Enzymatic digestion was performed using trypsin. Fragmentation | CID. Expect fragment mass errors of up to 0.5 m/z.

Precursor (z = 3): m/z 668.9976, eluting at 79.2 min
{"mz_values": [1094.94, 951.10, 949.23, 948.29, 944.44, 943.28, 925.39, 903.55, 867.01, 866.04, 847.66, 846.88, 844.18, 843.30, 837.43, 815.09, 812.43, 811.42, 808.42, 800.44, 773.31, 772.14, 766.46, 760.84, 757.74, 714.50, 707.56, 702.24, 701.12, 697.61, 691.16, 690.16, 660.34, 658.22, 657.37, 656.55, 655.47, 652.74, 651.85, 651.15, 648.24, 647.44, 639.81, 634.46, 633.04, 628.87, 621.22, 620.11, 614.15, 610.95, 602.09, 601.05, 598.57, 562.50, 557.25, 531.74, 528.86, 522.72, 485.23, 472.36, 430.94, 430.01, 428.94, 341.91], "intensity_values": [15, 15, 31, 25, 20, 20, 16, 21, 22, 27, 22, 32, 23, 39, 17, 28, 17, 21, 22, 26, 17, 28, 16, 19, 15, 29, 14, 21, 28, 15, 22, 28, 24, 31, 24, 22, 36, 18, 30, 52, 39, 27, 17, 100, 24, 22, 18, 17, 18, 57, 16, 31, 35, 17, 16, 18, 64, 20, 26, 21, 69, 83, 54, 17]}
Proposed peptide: TNATITELVIGN[+0.9840]EYYFR, probability 35%
Identified fragments: b9^2 = 472.36, y3 = 485.23, b10^2 = 528.86, y8^2 = 531.74, b11^2 = 557.25, y4 = 648.24, b14^2 = 760.84, y7 = 949.23